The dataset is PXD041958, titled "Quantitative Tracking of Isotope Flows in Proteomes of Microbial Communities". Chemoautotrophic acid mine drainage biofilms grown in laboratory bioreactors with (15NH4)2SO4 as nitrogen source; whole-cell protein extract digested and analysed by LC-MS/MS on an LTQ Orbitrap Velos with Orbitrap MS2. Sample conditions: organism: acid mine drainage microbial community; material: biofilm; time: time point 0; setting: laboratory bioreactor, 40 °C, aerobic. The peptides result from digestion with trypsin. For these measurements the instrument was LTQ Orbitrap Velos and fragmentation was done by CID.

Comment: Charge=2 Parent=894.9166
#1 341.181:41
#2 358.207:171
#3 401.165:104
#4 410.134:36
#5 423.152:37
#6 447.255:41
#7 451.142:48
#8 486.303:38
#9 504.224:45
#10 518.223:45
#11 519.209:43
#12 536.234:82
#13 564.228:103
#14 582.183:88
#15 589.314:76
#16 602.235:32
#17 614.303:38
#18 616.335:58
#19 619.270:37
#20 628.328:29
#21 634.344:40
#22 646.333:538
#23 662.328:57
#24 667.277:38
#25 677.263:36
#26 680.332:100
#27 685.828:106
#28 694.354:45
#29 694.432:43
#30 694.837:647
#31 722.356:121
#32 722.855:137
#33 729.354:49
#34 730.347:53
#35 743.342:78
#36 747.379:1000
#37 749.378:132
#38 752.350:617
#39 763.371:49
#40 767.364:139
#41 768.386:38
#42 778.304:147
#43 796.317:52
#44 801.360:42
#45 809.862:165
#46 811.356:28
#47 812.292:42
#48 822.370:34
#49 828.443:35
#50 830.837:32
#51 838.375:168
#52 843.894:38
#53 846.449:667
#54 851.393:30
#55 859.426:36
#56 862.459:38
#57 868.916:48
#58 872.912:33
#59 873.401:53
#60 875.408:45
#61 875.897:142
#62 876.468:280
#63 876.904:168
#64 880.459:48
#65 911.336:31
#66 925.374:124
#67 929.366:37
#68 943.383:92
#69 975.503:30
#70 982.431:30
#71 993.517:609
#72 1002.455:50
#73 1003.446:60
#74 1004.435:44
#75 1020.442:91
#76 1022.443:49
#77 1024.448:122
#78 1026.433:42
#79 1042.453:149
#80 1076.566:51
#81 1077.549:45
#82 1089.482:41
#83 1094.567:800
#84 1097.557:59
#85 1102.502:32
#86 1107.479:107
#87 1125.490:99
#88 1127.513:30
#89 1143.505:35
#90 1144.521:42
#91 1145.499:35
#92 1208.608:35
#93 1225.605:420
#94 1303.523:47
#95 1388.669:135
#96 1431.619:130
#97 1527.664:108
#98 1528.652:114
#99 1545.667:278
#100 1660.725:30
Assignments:
| m/z | ion |
|---|---|
| 341.18 | y3-NH3 |
| 358.21 | y3 |
| 401.17 | b4 |
| 410.13 | int. DYM |
| 451.14 | int. GDDY |
| 486.30 | y4 |
| 536.23 | a5 |
| 564.23 | b5 |
| 589.31 | y5 |
| 646.33 | y6 |
| 677.26 | b6-H2O |
| 685.83 | y12-H2O++ |
| 694.84 | y12++ |
| 730.35 | y7-NH3 |
| 743.34 | y13-H2O++ |
| 747.38 | y7 |
| 752.35 | y13++ |
| 778.30 | b7-H2O |
| 796.32 | b7 |
| 809.86 | y14++ |
| 828.44 | y8-H2O |
| 838.38 | y15++ |
| 846.45 | y8 |
| 925.37 | b8-H2O |
| 943.38 | b8 |
| 975.50 | y9-H2O |
| 993.52 | y9 |
| 1024.45 | b9-H2O |
| 1042.45 | b9 |
| 1094.57 | y10 |
| 1125.49 | b10-H2O |
| 1143.51 | b10 |
| 1225.61 | y11 |
| 1303.52 | b12 |
| 1388.67 | y12 |
| 1431.62 | b13 |
| 1527.66 | b14-H2O |
| 1528.65 | b14-NH3 |
| 1545.67 | b14 |
Possible sequences:
#1 IGDDYMTFVTGCKNPK: firm
Mods: none; Bonds covered: 14 of 15; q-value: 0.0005; Precursor neutral mass: 1787.819 Da; Order taken from the database: P15-K16